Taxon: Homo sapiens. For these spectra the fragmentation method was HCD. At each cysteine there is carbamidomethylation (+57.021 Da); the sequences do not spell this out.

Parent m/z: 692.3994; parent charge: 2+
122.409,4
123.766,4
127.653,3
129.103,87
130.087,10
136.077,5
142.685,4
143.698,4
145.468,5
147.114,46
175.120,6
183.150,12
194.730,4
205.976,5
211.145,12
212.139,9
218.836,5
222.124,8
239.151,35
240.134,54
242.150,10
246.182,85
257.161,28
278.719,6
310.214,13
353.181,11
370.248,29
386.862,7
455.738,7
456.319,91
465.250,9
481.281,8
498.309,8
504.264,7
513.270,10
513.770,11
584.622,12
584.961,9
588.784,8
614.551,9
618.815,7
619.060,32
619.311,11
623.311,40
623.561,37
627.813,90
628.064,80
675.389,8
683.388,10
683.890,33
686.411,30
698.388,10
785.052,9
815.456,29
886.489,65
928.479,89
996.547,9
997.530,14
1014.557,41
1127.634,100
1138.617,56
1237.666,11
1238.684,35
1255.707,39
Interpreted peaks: 147.114 = y1 +K, 246.182 = y2 +V, 456.319 = y4 +PI, 686.411 = y6 +TE, 815.456 = y7 +E, 886.489 = y8 +A, 1014.557 = y9 +Q, 1127.634 = y10 +L, 1255.707 = y11 +Q, 257.161 = b2 +KQ, 370.248 = b3 +L, 498.309 = b4 +Q, 698.388 = b6 +AE, 928.479 = b8 +TE, 513.270 = b9^2 +P, 1138.617 = b10 +I, 1237.666 = b11 +V, 129.103 = y1-H2O, 130.087 = y1-NH3, 996.547 = y9-H2O, 997.530 = y9-NH3, 1238.684 = y11-NH3, 239.151 = b2-H2O, 240.134 = b2-NH3, 481.281 = b4-NH3, 455.738 = b8-H2O^2, 504.264 = b9-H2O^2, 683.388 = p-H2O^2, 683.890 = p-NH3^2, 183.150 = int(PI-CO), 211.145 = int(PI), 242.150 = int(QL), 310.214 = int(PIV), 513.770 = b9^2 iso1
Best match: KQLQAETEPIVK
How sure: very high
PTMs: none
Chemical formula: C61H106N16O20
Precursor error: +5.3 ppm
Matched intensity: 72%
Cleavages seen: 10 of 11
Source protein: Eukaryotic translation initiation factor 3 subunit E (EIF3E, P60228)
Observed mass: 1382.784 Da
Residues whose order the peaks leave open: T7-E8